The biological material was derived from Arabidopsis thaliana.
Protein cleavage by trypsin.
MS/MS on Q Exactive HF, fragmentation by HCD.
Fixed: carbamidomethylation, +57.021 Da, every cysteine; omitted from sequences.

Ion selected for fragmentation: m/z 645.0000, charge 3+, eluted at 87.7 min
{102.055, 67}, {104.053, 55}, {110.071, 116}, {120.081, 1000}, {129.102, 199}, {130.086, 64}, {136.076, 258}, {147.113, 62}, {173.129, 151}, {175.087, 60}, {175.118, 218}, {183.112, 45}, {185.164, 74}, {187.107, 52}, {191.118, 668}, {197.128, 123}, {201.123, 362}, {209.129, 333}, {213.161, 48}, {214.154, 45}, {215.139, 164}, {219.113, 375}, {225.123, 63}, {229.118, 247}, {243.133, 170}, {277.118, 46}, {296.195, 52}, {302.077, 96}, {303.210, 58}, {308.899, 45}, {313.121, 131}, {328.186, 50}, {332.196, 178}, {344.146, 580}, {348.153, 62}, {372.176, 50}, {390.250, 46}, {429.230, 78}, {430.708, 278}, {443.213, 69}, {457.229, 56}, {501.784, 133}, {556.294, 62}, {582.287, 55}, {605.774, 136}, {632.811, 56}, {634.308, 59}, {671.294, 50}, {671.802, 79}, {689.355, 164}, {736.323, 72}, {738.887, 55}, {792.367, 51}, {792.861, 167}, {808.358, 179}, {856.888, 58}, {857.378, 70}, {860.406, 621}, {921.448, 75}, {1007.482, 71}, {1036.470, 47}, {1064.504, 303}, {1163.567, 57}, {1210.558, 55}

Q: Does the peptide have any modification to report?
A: No, none.

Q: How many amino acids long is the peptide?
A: It contains 17 residues.

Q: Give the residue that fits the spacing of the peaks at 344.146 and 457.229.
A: Subtraction gives 113.083, which matches the residue mass of leucine or isoleucine (L/I) (113.084).

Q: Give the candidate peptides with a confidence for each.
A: {"LDDIVLTVGFPESDEKR": "99%"}

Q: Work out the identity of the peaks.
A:
ion	m/z
y1	175.12
y2	303.21
y5	634.31
y7	860.41
y7++	430.71
y8	1007.48
y9	1064.50
y10	1163.57
y10++	582.29
y11++	632.81
y12++	689.36
y13++	738.89
b2	229.12
b3	344.15
b4	457.23
b5	556.29
a2	201.12
a4	429.23
internal IV-CO	185.16
internal LT-H2O	197.13
internal IV	213.16
internal LT	215.14
internal DIV	328.19
internal DDIV	443.21
imm. E	102.06
imm. F	120.08